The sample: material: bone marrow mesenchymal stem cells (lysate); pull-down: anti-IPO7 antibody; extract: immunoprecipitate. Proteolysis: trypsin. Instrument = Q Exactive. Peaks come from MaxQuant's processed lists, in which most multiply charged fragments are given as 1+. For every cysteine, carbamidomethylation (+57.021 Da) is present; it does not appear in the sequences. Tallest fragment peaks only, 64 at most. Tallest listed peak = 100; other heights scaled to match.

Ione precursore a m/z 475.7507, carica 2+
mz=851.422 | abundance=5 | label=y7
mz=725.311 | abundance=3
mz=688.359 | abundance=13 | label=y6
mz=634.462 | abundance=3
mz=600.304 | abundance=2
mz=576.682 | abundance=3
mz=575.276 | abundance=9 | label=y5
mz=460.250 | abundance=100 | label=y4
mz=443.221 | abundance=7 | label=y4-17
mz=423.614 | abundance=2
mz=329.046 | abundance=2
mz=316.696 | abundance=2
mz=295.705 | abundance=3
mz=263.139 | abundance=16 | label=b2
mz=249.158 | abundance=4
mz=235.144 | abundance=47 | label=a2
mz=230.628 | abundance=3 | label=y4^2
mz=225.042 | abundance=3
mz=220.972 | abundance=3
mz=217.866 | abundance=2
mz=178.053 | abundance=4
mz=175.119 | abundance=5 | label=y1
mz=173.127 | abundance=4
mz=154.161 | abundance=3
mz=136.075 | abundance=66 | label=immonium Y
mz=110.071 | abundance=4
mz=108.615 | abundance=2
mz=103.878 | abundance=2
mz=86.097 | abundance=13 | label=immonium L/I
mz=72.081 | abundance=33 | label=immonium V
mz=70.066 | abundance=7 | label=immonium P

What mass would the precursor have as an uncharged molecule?
949.487 Da, from (m/z − 1.00728) × 2.

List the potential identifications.
VYLDPSTR (0.99)

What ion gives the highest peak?
m/z 460.250 is identified as y4, representing the last 4 residues (PSTR), charge 1+.

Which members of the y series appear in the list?
y1, y4, y5, y6 and y7.

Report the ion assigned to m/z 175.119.
The ion y1 accounts for m/z 175.119: the last residue (R), charge 1+.